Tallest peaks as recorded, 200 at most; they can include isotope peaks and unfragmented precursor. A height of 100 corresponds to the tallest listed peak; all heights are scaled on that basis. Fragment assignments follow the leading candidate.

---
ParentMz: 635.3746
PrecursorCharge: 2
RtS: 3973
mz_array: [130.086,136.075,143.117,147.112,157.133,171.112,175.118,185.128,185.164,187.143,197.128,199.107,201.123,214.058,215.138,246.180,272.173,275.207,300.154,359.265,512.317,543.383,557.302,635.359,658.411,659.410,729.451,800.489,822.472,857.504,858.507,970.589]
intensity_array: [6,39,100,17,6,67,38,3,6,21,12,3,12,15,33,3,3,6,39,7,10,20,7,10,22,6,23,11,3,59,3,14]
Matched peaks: 143.117 a2, 171.112 b2, 857.504 y9, 300.154 b3, 729.451 y7, 658.411 y6, 543.383 y5, 147.112 y1, 970.589 y10, 800.489 y8, 359.265 y3, 130.086 y1-NH3, 659.410 y6 13C, 157.133 internal AL-CO, 858.507 y9 13C, 185.128 internal AL, 246.180 y2
Proposed peptide: GIQ(+0.98)LGAAN(+0.98)ALLVK (99%)
PTMs: deamidation on Q3 and deamidation on N8
Elemental formula: C57H100N14O18
Theoretical neutral mass: 1268.7340 Da
Error: +0.5 ppm
Explained intensity: 65%
Measured neutral mass: 1268.735 Da

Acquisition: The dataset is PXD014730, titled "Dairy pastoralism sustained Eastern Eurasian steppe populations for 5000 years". Experimental condition: organism: Homo sapiens (ancient); material: dental calculus; extract: demineralized, SP3 protein extraction. Enzymatic digestion was performed using trypsin. These spectra were measured on Q Exactive.